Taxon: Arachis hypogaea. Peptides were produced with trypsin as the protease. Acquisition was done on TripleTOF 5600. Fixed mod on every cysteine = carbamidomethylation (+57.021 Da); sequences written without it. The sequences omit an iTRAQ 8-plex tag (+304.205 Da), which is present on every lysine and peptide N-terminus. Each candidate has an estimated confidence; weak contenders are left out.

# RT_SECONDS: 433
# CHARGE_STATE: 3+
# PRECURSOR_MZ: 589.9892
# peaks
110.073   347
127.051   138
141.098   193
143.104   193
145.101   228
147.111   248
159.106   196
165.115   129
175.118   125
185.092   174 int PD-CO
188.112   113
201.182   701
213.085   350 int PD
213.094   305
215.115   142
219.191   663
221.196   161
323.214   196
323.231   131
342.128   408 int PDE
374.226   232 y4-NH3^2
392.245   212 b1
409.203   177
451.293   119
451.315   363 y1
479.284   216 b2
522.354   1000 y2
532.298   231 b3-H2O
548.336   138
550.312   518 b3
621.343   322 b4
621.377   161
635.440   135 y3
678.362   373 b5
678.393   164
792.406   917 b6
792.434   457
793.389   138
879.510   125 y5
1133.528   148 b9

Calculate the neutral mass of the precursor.
1766.946 Da. Working: subtract the proton mass 1.00728 from the m/z, then multiply by 3.

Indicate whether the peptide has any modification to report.
No, nothing to report.

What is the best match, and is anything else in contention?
{"SSAAGNPDEIAK": "confident"}